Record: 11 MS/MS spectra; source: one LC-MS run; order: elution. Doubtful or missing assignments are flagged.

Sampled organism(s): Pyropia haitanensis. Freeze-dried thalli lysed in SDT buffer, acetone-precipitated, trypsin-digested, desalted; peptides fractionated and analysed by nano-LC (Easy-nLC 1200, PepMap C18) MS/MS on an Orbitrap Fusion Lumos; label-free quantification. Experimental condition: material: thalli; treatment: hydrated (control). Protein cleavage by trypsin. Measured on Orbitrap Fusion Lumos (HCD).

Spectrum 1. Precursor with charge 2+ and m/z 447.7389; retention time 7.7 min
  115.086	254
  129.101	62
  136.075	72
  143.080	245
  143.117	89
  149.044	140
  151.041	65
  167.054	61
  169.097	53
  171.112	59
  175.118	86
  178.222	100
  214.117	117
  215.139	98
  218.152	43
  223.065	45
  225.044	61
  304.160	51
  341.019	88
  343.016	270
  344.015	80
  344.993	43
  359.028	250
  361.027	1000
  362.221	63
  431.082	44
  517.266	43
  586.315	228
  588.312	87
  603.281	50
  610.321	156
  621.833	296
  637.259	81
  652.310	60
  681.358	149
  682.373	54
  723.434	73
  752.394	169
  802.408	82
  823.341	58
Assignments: 115.09 = a2; 129.10 = y1-H2O; 136.08 = Y immonium; 143.08 = b2; 214.12 = b3; 218.15 = y2; 610.32 = y5; 681.36 = y6; 752.39 = y7
Possible peptides:
* AAAAYTQAK	firm
Calculated mass: 893.4607 Da
Explained intensity: 25%
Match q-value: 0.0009
Measured neutral mass: 893.463 Da
Order taken from the database: Y5-Q7, A8-K9

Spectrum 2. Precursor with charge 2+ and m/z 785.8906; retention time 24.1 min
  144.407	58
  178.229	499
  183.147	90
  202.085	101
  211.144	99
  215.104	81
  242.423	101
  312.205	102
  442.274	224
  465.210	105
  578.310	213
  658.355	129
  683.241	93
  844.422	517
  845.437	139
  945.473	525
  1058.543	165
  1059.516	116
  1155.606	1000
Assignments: 202.09 = internal-NS; 211.14 = internal-PL; 215.10 = b2; 442.27 = y4; 578.31 = y11^2+; 658.36 = y6; 844.42 = y8; 945.47 = y9; 1058.54 = y10; 1155.61 = y11
Possible peptides:
* VDNSPLTGESEPIGR	firm
Calculated mass: 1569.7635 Da
Explained intensity: 70%
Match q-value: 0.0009
Measured neutral mass: 1569.767 Da
Order taken from the database: V1-D2, N3-S4, G8-E9, S10-E11, P12-R15

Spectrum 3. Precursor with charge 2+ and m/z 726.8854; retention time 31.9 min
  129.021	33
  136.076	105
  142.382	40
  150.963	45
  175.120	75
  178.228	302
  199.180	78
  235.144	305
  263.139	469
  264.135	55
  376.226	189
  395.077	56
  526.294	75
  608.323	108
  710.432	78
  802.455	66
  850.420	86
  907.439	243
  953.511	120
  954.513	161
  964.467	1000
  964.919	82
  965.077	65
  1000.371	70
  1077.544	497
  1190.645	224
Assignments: 136.08 = Y immonium; 175.12 = y1; 235.14 = a2; 263.14 = b2; 376.23 = b3; 608.32 = y6; 850.42 = y9; 907.44 = y10; 964.47 = y11; 1077.54 = y12; 1190.65 = y13
Possible peptides:
* YVILGGGNAAGYAAR	firm
Calculated mass: 1451.7521 Da
Explained intensity: 71%
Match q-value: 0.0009
Measured neutral mass: 1451.756 Da
Order taken from the database: Y1-V2, G7-A9, A10-A14

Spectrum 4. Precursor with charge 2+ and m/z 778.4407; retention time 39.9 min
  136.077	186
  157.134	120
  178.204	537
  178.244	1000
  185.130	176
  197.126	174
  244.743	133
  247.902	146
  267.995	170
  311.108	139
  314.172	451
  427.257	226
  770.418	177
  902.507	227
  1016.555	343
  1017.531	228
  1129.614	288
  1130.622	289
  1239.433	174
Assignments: 157.13 = a2; 185.13 = b2; 314.17 = b3; 427.26 = b4; 902.51 = y8; 1016.56 = y9; 1129.61 = y10; 1130.62 = y10 iso1
Possible peptides:
* IAEIINDQATNILK	good
Calculated mass: 1554.8617 Da
Explained intensity: 41%
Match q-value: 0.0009
Measured neutral mass: 1554.867 Da
Order taken from the database: I1-A2, D7-K14

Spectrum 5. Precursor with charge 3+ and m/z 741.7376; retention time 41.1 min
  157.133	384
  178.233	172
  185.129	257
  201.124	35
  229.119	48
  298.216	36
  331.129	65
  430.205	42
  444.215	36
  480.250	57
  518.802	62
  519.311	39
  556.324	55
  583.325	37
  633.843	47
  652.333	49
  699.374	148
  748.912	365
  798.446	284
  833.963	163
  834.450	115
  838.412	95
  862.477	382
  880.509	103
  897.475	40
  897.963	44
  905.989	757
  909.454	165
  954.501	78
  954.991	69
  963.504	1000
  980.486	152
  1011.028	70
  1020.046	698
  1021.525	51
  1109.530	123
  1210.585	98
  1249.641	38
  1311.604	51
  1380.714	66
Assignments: 157.13 = a2; 185.13 = b2; 201.12 = internal-LD-CO; 229.12 = internal-LD; 298.22 = b3; 331.13 = internal-DSGA; 518.80 = y9^2+; 556.32 = y5; 583.33 = y10^2+; 633.84 = y11^2+; 699.37 = y12^2+; 748.91 = y13^2+; 798.45 = y14^2+; 833.96 = y15^2+; 834.45 = b16^2+; 862.48 = y16^2+; 880.51 = y8; 897.48 = y17-NH3^2+; 905.99 = y17^2+; 954.50 = y18-H2O^2+; 954.99 = y18-NH3^2+; 963.50 = y18^2+; 1011.03 = y19-H2O^2+; 1020.05 = y19^2+; 1380.71 = y12-NH3
Possible peptides:
* ALLDSGAVVMTERPVQPLNGR	firm
Calculated mass: 2222.1841 Da
Explained intensity: 82%
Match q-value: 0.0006
Measured neutral mass: 2222.191 Da
Order taken from the database: A1-L2, P14-Q16, P17-R21

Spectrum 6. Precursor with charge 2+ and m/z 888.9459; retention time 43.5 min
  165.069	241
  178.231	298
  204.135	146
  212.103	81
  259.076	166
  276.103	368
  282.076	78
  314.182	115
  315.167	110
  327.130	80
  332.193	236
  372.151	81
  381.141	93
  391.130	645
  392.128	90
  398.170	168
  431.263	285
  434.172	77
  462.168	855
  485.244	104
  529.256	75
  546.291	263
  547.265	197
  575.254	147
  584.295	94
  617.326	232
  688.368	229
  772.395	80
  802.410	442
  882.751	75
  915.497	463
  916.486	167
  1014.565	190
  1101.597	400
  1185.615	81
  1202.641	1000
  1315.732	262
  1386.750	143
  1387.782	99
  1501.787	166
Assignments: 204.14 = y2; 212.10 = b2-CH4SO; 259.08 = b2-NH3; 276.10 = b2; 314.18 = y3-H2O; 315.17 = y3-NH3; 327.13 = b3-CH4SO; 332.19 = y3; 372.15 = internal-NAAD; 391.13 = b3; 398.17 = b4-CH4SO; 431.26 = y4; 434.17 = a4; 462.17 = b4; 529.26 = y5-NH3; 546.29 = y5; 575.25 = b5; 617.33 = y6; 688.37 = y7; 802.41 = y8; 915.50 = y9; 1014.57 = y10; 1101.60 = y11; 1185.62 = y12-NH3; 1202.64 = y12; 1315.73 = y13; 1386.75 = y14; 1501.79 = y15
Possible peptides:
* M[Oxidation]QDAITSVINAADVQGK	firm
Calculated mass: 1775.8724 Da
Explained intensity: 82%
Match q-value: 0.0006
Measured neutral mass: 1775.877 Da
Order taken from the database: M1-Q2, G16-K17

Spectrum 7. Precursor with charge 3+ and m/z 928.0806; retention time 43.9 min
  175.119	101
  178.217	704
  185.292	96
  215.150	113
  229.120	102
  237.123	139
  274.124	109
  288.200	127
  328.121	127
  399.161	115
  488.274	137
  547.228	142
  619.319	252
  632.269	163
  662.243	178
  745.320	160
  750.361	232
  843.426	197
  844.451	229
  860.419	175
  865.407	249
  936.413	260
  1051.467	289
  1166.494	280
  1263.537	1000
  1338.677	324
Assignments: 175.12 = y1; 229.12 = internal-VE; 288.20 = y2; 488.27 = y4; 619.32 = y5; 632.27 = y11^2+; 750.36 = y6; 843.43 = b7-NH3; 865.41 = y7; 936.41 = y8; 1051.47 = y9; 1166.49 = y10; 1263.54 = y11
Possible peptides:
* VKQEFVEVDGDDSAPDDADMMAELR	good
Calculated mass: 2781.2109 Da
Explained intensity: 56%
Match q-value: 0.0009
Measured neutral mass: 2781.220 Da
Order taken from the database: V1-A14, A22-E23

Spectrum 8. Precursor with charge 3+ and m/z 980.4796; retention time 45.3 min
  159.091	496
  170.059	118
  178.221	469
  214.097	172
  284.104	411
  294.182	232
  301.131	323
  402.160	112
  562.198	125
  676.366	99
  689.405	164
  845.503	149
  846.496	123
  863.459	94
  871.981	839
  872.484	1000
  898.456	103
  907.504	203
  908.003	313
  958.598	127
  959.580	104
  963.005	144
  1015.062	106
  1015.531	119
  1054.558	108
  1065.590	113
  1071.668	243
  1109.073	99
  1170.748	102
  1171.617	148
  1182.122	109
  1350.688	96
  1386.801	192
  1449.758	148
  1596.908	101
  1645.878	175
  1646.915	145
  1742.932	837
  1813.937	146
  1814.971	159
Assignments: 159.09 = W immonium; 284.10 = b2-NH3; 294.18 = y2; 301.13 = b2; 562.20 = b4-NH3; 689.41 = y6; 845.50 = y7; 863.46 = y16-NH3^2+; 871.98 = y16^2+; 872.48 = y16^2+ iso1; 907.50 = y17^2+; 908.00 = y17^2+ iso1; 958.60 = y8; 963.01 = y18-NH3^2+; 1071.67 = y9; 1109.07 = y21^2+; 1170.75 = y10; 1386.80 = y12; 1645.88 = y15; 1742.93 = y16
Possible peptides:
* WNYDGSSTSQAPGSDSEVILRPQAVFK	good
Calculated mass: 2938.4097 Da
Explained intensity: 69%
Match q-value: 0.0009
Measured neutral mass: 2938.417 Da
Order taken from the database: W1-N2, Y3-S6, S7-Q10, G13-D15, S16-E17, P22-V25, F26-K27

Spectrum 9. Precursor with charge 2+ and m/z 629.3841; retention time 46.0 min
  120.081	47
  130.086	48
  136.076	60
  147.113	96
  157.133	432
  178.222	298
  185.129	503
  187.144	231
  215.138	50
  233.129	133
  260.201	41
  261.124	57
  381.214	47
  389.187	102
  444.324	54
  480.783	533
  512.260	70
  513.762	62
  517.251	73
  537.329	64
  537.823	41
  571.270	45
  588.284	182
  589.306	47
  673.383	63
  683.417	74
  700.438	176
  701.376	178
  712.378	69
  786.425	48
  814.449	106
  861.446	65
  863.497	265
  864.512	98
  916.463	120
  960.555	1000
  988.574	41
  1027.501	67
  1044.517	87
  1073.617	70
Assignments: 130.09 = y1-NH3; 136.08 = Y immonium; 147.11 = y1; 157.13 = a2; 185.13 = b2; 233.13 = internal-PY-CO; 260.20 = y2; 261.12 = internal-PY; 444.32 = y4; 480.78 = y8^2+; 537.33 = y9^2+; 588.28 = internal-PYQQA; 683.42 = y6-NH3; 700.44 = y6; 814.45 = b7; 863.50 = y7; 960.56 = y8; 1073.62 = y9
Possible peptides:
* ALLPYQQALLK	firm
Calculated mass: 1256.7493 Da
Explained intensity: 67%
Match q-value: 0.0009
Measured neutral mass: 1256.754 Da
Order taken from the database: A1-L2, A8-L9

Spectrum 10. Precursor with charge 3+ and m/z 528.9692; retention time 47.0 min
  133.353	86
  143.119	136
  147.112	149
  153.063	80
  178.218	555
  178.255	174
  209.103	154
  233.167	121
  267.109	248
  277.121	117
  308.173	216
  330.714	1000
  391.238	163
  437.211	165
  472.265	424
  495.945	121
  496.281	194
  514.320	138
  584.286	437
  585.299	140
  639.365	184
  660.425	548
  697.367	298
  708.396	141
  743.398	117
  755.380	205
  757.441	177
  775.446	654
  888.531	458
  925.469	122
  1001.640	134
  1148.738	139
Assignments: 143.12 = a2; 147.11 = y1; 209.10 = internal-AH; 267.11 = internal-HE; 277.12 = internal-EF; 308.17 = b3; 330.71 = y5^2+; 391.24 = y3; 437.21 = b4; 472.27 = y11^3+; 495.95 = y12^3+; 496.28 = y12^3+ iso1; 584.29 = b5; 639.37 = y10^2+; 660.43 = y5; 697.37 = b6; 757.44 = y6-H2O; 775.45 = y6; 888.53 = y7; 925.47 = b8
Possible peptides:
* VAHEFILDLRPFK	firm
Calculated mass: 1583.8824 Da
Explained intensity: 75%
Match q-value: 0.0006
Measured neutral mass: 1583.886 Da
Order taken from the database: L9-R10, P11-F12

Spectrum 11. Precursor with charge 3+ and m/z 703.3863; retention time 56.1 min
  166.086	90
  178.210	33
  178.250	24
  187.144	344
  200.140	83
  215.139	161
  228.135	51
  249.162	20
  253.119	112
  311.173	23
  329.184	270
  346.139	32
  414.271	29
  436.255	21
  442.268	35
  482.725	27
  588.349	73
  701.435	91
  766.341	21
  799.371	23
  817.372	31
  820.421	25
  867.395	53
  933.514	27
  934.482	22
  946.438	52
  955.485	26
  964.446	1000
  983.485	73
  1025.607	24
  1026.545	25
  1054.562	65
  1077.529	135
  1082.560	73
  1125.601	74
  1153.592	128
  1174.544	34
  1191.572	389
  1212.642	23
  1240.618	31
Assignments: 249.16 = a2; 588.35 = y5; 701.44 = y6; 1025.61 = y9
Possible peptides:
* YLTYAIVSGDPNILSVNIR	tentative
Measured neutral mass: 2107.137 Da